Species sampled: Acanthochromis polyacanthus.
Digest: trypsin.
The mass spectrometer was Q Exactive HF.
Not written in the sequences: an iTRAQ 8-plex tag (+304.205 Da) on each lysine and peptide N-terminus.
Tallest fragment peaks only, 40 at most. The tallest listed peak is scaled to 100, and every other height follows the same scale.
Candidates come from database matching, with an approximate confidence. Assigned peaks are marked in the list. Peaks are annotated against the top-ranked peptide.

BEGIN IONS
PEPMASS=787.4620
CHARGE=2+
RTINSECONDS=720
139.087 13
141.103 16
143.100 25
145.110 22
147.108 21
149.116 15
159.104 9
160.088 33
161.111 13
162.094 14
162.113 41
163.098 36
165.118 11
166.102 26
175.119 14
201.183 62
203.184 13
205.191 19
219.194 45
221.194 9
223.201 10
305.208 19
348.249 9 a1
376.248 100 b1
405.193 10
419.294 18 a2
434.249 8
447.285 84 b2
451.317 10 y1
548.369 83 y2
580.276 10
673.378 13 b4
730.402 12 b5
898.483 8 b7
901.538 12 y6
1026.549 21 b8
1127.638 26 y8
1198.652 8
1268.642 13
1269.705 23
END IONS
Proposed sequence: AAPEGPAQPK, 99%
Modified residues: only the fixed ones | Explained intensity: 41%